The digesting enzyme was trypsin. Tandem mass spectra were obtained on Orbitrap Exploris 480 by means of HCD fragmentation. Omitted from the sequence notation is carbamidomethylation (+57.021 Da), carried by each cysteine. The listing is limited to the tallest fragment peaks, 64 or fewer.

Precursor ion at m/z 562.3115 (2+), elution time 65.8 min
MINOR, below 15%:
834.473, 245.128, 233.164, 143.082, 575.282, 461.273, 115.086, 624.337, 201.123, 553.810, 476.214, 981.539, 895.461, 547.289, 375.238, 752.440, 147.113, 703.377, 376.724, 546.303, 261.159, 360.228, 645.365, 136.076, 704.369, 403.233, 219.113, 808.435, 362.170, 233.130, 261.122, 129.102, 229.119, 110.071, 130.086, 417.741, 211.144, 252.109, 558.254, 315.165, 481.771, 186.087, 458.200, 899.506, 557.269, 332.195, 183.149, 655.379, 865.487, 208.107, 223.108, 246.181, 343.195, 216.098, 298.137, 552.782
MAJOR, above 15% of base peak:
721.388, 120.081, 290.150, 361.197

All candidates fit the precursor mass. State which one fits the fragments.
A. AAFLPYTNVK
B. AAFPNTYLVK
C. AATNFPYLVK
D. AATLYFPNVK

A, sequence AAFLPYTNVK.

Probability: 0.99
Annotation:
m/z 721.388: y6
m/z 120.081: F immonium
m/z 290.150: b3
m/z 361.197: y6²⁺
m/z 834.473: y7
m/z 233.164: int FL-CO
m/z 143.082: b2
m/z 575.282: int PYTNV
m/z 461.273: y4
m/z 115.086: a2
m/z 624.337: y5
m/z 476.214: int PYTN
m/z 981.539: y8
m/z 375.238: a4
m/z 147.113: y1
m/z 703.377: y6-H2O
m/z 261.159: int FL
m/z 360.228: y3
m/z 136.076: Y immonium
m/z 704.369: y6-NH3
m/z 403.233: b4
m/z 219.113: int AF
m/z 362.170: int PYT
m/z 233.130: int PY-CO
m/z 261.122: int PY
m/z 129.102: y1-H2O
m/z 130.086: y1-NH3
m/z 417.741: y7²⁺
m/z 211.144: int LP
m/z 315.165: int TNV
m/z 332.195: int AFL
m/z 183.149: int LP-CO
m/z 246.181: y2
m/z 343.195: y3-NH3
m/z 216.098: int TN
Another precursor seems to contribute: DLSYVNISGR (2+, m/z 562.29): b2 229.119, y5 546.303, y6 645.365, y7 808.435, y8 895.461